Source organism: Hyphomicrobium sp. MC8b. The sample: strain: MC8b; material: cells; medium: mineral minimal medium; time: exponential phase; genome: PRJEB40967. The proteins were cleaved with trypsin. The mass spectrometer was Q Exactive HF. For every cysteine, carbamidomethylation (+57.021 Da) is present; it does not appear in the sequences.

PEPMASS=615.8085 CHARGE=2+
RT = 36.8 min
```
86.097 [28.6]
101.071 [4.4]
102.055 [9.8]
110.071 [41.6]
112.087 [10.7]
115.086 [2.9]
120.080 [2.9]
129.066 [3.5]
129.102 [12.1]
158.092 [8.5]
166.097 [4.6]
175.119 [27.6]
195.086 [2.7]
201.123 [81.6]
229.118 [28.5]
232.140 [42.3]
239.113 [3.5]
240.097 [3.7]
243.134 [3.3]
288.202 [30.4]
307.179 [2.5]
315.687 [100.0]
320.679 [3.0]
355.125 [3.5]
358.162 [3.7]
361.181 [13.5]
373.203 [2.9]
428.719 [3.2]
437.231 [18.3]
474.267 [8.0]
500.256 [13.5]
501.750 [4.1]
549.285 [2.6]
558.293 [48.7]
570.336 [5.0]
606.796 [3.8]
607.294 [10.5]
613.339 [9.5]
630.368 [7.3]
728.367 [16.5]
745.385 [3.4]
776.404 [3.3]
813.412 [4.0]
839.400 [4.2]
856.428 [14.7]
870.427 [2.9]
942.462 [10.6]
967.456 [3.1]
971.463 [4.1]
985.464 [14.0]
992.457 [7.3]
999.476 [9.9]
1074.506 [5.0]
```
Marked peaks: 175.119 -> y(1) +R | 232.140 -> y(2) +G | 361.181 -> y(3) +E | 630.368 -> y(5) +IR | 315.687 -> y(5)²⁺ | 745.385 -> y(6) +D | 373.203 -> y(6)²⁺ | 437.231 -> y(7)²⁺ +Q | 501.750 -> y(8)²⁺ +E | 558.293 -> y(9)²⁺ +L | 229.118 -> b(2) +DL | 358.162 -> b(3) +E | 870.427 -> b(7) | 999.476 -> b(8) +E | 158.092 -> y(1)-NH3 | 500.256 -> y(4)-NH3 | 613.339 -> y(5)-NH3 | 307.179 -> y(5)-NH3²⁺ | 728.367 -> y(6)-NH3 | 856.428 -> y(7)-NH3 | 428.719 -> y(7)-NH3²⁺ | 985.464 -> y(8)-NH3 | 549.285 -> y(9)-H2O²⁺ | 201.123 -> a(2) | 606.796 -> parent-H2O²⁺ | 607.294 -> parent-NH3²⁺ | 243.134 -> internal-LE | 86.097 -> L/I immonium | 101.071 -> Q immonium | 102.055 -> E immonium | 112.087 -> R-NH3 immonium
Leading candidate: DLEQDIREGR [0.99]
Calculated mass: 1229.6000 Da | Share of listed intensity explained: 77% | Observed mass: 1229.602 Da | Order taken from the database: I6-R7